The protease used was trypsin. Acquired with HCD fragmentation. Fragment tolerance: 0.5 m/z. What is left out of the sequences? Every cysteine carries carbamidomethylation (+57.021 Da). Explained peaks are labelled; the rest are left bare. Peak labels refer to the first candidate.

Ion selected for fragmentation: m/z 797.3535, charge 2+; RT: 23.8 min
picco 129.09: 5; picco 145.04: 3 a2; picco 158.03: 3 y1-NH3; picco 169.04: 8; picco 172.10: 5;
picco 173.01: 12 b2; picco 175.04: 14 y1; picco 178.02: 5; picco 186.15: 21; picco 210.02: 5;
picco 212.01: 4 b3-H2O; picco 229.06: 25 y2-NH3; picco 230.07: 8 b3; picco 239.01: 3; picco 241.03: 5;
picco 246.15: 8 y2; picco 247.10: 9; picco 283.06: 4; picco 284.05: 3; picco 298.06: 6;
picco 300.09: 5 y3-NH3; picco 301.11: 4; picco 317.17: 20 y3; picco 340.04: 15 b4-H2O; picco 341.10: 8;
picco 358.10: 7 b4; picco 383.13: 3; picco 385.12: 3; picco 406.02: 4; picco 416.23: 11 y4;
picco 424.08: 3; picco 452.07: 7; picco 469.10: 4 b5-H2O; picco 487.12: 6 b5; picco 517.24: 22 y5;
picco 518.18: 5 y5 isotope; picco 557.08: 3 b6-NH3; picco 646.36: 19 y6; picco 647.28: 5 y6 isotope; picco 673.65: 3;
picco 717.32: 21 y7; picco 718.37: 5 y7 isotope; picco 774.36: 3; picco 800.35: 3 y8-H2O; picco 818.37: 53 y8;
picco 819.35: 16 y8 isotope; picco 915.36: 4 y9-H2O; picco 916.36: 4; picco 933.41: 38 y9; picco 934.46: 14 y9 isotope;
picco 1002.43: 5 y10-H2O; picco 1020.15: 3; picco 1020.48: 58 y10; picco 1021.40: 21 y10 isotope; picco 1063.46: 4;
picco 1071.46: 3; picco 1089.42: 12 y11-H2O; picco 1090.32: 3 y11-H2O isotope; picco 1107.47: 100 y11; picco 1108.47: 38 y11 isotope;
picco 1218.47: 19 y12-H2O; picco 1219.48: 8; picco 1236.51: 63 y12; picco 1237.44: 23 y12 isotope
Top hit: GDGQESSDTAETVAAR (prob. 99%)
Chemical formula: C61H100N20O30
Calculated monoisotopic mass: 1592.6914 Da
Measured neutral mass: 1592.692 Da